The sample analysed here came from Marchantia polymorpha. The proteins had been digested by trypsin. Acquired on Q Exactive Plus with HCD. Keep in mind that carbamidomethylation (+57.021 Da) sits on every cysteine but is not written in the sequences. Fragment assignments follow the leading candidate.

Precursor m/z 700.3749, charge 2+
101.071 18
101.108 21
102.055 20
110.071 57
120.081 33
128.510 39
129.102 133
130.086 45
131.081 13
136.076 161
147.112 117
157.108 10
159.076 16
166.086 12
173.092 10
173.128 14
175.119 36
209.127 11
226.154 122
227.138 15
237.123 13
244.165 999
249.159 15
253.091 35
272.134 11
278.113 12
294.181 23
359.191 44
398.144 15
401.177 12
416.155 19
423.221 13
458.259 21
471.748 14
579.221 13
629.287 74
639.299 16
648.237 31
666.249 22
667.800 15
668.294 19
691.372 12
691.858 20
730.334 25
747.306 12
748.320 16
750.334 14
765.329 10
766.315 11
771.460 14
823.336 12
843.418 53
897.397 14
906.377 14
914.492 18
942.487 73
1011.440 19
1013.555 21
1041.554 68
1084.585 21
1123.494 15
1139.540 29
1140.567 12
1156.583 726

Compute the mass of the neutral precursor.
1398.735 Da, found by subtracting 1.00728 from the m/z and multiplying the difference by 2.

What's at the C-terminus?
Lysine (K)

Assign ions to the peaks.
[(244.165, "y2"), (1156.583, "b10"), (129.102, "y1-H2O"), (226.154, "y2-H2O"), (147.112, "y1"), (629.287, "b5"), (942.487, "b8"), (1041.554, "b9"), (843.418, "b7"), (130.086, "y1-NH3"), (359.191, "y3"), (730.334, "b6"), (1013.555, "a9"), (101.108, "imm K"), (458.259, "y4"), (691.858, "prec-NH3 2+"), (102.055, "imm E"), (914.492, "a8"), (227.138, "y2-NH3"), (771.460, "y7"), (471.748, "b8 2+"), (691.372, "prec-H2O 2+"), (401.177, "b3"), (272.134, "b2")]

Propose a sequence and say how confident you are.
RDELDTLVVDPK (99%)
Probable co-eluting peptide: HDYYSVGTYNEQTDEFK, charge 3, m/z 699.30; its peaks: b2 253.091, y2 294.181, b3 416.155, y3 423.221, b4 579.221, y5 639.299, b5 666.249